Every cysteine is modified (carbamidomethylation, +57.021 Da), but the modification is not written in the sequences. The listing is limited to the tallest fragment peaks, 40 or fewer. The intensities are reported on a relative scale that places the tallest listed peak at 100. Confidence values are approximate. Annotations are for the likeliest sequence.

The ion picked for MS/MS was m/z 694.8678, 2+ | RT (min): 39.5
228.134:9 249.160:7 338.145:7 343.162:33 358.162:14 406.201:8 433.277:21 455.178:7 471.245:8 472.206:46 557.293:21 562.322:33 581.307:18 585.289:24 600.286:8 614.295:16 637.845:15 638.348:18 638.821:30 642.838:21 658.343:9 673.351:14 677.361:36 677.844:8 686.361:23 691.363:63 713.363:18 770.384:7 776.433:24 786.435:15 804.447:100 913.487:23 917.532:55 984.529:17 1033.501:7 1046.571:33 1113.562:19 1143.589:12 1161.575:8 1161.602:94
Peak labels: {"433.277": "y4", "562.322": "y5", "691.363": "y6", "804.447": "y7", "917.532": "y8", "1046.571": "y9", "1161.602": "y10", "581.307": "y10++", "637.845": "y11++", "228.134": "b2", "343.162": "b3", "472.206": "b4", "585.289": "b5", "673.351": "y6-H2O", "786.435": "y7-H2O", "1143.589": "y10-H2O", "455.178": "b4-NH3", "557.293": "a5", "686.361": "prec-NH3++", "358.162": "IDQ[+0.9840] internal", "471.245": "IDQ[+0.9840]I internal", "638.348": "y11++ 13C"}
Putative peptide: NIDQ[+0.9840]IIEEGTKK
Reliability: very high, 99%
Other possibilities: none found
Modifications: deamidation on Q4
Formula: C59H101N15O23
Theoretical neutral mass: 1387.7195 Da
Precursor error: +1.1 ppm
Explained intensity: 71%
Cleavages seen: 8 of 11
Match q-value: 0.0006
Neutral mass: 1387.721 Da
Stretches of unproven order: G9-K12

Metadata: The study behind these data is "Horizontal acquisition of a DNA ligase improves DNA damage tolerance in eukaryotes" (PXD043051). The sample is from Adineta vaga. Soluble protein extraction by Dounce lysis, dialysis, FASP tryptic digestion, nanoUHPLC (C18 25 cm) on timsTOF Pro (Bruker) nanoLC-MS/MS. Recorded for this sample: material: whole animal soluble protein extract. enzyme=trypsin. What were the spectra measured on? timsTOF Pro.